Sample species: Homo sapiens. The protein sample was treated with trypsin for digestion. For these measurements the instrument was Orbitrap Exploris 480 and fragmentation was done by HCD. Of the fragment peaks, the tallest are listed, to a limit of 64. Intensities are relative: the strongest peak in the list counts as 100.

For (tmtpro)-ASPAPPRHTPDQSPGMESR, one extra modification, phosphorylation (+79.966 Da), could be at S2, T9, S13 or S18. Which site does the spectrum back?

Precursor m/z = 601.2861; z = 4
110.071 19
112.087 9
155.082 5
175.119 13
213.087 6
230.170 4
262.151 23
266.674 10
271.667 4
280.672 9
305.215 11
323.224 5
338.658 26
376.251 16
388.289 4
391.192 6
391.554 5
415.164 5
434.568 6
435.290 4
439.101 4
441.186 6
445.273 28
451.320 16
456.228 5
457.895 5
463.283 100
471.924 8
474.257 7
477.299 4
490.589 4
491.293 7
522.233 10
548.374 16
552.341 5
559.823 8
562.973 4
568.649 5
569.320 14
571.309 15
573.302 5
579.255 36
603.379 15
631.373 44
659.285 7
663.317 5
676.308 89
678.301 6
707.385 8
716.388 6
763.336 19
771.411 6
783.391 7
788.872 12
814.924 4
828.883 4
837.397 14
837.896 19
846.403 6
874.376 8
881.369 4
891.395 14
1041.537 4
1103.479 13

Position of the modification: T9. Written out: (tmtpro)-ASPAPPRHT(ph)PDQSPGMESR. Agreement with y7 at 763.336, y8 at 891.395 and y10 at 1103.479 is found for T9 but not for S13. T9, not S2, is consistent with b2 at 463.283, b8++ at 559.823 and b4 at 631.373. The ion evidence from y2 at 262.151, y6++ at 338.658 and y5 at 579.255 matches a modified T9 and not a modification on S18.

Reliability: 99%
Ions assigned: {"110.071": "imm. H", "112.087": "imm. R-NH3", "155.082": "internal PG", "175.119": "y1", "213.087": "internal PD", "262.151": "y2", "305.215": "tag ion", "338.658": "y6++", "376.251": "b1", "391.192": "y3", "415.164": "internal PGME", "435.290": "a2", "445.273": "b2-H2O", "463.283": "b2", "491.293": "b7++", "522.233": "y4", "559.823": "b8++", "579.255": "y5", "603.379": "a4", "631.373": "b4", "659.285": "y6-NH3", "676.308": "y6", "707.385": "b11-H3PO4++", "763.336": "y7", "771.411": "b12-H3PO4++", "788.872": "y14-H3PO4++", "814.924": "b13-H3PO4++", "837.397": "y15-H3PO4++", "837.896": "y15-H3PO4++ M+1", "874.376": "y8-NH3", "891.395": "y8", "1103.479": "y10"}